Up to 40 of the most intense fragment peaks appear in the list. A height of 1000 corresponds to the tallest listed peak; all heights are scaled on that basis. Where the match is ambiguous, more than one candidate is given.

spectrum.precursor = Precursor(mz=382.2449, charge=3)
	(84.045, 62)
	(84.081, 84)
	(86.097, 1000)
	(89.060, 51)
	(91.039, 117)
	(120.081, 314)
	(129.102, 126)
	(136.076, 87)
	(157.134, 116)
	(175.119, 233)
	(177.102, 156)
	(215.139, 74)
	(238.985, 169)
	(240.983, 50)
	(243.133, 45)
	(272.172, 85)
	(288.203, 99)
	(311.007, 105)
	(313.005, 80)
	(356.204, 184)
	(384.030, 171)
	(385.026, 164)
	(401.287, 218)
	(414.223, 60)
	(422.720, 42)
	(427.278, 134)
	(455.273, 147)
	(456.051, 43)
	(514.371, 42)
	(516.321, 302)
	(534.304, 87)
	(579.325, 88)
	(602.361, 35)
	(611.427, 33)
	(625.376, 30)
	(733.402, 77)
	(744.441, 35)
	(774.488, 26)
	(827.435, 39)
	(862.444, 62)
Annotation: y1 +R at 175.119; y2 +I at 288.203; y3 +L at 401.287; y4 +L at 514.371; y5 +P at 611.427; y6 +Y at 774.488; y8^2+ +TR at 516.321; b2 +IT at 215.139; b4 +RY at 534.304; b6 +PL at 744.441; immonium L/I at 86.097; immonium Y at 136.076
Rank 1: ITRYPLLIR
Reliability: 0.99
Mods: none; Elemental formula: C54H93N15O12; Theoretical neutral mass: 1143.7128 Da; Matched intensity: 44%; Bonds covered: 8 of 8; Order not fixed by the main ion series: none
Likely co-fragmented peptide: RAAGVVLEMIREGK, charge 4, m/z 382.97; its peaks: b4 at 356.204; b5 at 455.273; y5 at 602.361; y6 at 733.402; y7 at 862.444

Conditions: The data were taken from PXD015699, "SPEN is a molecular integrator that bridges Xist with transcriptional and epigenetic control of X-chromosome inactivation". Sample organism: Mus musculus. The sample: material: nuclear extract; extract: GFP-trap immunoprecipitate. Digestion: trypsin. These are HCD spectra acquired on Q Exactive HF-X.